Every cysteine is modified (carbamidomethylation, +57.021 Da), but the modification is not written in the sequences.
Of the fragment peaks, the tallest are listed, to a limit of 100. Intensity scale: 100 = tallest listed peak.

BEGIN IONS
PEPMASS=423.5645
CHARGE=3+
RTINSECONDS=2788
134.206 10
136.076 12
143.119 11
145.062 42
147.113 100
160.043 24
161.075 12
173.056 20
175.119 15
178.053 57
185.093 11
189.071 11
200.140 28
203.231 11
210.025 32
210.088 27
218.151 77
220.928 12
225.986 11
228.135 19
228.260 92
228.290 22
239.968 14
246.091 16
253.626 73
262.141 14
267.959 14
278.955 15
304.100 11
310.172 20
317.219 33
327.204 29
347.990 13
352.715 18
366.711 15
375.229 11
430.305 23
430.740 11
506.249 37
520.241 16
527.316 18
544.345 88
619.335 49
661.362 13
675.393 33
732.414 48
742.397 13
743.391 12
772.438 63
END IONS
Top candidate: HRPDLIQFDK (0.99)
PTMs: none
Chemical formula: C57H89N17O16
Precursor mass error: +3.4 ppm
Bonds covered: 6 of 9
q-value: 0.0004
Observed mass: 1267.672 Da
Peak identities:
147.113  y1
253.626  b4²⁺
262.141  y2
310.172  b5²⁺
366.711  b6²⁺
430.740  b7²⁺
506.249  b4
520.241  y4-NH3
619.335  b5
732.414  b6

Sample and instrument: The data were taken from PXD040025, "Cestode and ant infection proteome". The sample was taken from Temnothorax nylanderi. Digestion protease: trypsin. Acquisition: HCD on Q Exactive HF.